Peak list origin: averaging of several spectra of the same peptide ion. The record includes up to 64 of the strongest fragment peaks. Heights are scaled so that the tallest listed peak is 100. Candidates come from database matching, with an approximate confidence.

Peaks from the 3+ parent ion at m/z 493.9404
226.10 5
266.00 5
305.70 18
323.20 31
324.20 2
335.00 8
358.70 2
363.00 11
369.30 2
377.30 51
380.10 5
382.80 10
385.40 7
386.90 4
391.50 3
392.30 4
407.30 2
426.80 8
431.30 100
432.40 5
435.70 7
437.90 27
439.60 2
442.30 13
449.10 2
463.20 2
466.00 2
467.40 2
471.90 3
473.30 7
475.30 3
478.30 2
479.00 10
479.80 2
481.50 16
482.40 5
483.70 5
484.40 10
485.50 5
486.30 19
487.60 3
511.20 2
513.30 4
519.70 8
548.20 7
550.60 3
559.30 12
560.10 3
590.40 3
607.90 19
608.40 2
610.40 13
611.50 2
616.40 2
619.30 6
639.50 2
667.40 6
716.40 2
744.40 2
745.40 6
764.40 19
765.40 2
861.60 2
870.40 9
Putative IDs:
  Q[Gln->pyro-Glu]GPPQKPPGPAGPIR [firm]
Modified residues: cyclisation to pyroglutamate on Q1
Monoisotopic mass: 1478.7994 Da
Protein match: Synapsin-1 (Syn1, P09951)
Protein's organism: Rattus norvegicus
Fragment matches: 266.00 [b3]; 305.70 [y6²⁺]; 363.00 [b4]; 382.80 [y8²⁺]; 385.40 [y3]; 426.80 [b9-H2O²⁺]; 431.30 [y9²⁺]; 435.70 [b9²⁺]; 442.30 [y4]; 473.30 [b5-H2O]; 484.40 [b10²⁺]; 513.30 [y5]; 519.70 [b11²⁺]; 559.30 [y11²⁺]; 607.90 [y12²⁺]; 610.40 [y6]; 611.50 [y6 13C]; 619.30 [b6]; 667.40 [y7]; 716.40 [b7]; 764.40 [y8]; 765.40 [y8 13C]; 861.60 [y9]; 870.40 [b9]

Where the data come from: The sample was obtained from Rattus norvegicus. Fragmentation type: CID. Expect fragment mass errors of up to 0.5 m/z.